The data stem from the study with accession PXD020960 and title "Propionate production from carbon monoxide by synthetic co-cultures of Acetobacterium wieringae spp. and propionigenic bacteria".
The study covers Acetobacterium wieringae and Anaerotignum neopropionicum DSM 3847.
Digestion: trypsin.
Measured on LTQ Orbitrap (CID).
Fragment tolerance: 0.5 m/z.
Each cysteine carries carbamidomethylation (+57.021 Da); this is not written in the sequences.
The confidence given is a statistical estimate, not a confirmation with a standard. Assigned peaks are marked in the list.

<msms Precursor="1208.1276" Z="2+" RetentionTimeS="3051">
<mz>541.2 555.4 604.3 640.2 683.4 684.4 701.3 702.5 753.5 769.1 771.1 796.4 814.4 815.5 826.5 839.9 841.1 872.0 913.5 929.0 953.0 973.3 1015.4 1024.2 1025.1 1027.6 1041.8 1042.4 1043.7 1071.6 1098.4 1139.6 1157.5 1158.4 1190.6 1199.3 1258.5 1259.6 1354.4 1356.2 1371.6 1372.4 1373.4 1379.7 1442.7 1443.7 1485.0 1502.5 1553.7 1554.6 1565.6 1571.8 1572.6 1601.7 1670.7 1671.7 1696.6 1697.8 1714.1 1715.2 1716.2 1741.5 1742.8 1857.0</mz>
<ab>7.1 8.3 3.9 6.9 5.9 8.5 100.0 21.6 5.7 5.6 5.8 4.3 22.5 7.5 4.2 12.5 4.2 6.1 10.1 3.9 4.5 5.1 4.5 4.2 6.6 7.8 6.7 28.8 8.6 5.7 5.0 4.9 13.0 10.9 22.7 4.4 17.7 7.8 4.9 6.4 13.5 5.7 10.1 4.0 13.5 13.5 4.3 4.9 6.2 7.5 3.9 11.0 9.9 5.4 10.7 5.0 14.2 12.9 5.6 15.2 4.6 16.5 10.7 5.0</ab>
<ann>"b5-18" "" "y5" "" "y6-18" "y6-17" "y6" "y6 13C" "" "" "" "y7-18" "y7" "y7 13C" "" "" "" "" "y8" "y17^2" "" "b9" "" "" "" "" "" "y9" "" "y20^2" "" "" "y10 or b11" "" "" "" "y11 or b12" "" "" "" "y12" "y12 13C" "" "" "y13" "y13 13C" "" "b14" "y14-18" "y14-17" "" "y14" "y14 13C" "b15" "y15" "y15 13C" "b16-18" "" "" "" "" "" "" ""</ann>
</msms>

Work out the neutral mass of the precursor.
The value is 2414.241 Da, the product of (m/z − 1.00728) and 2.

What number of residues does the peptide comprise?
22 residues.

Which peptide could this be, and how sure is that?
WSIATDAVEALTDEVIPNKNTK, probability 0.99

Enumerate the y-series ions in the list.
y5, y6, y7, y8, y9, y12, y13, y14, y15, y17 and y20.

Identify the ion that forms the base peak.
m/z 701.3 corresponds to y6, i.e. the last 6 residues (PNKNTK), charge 1+.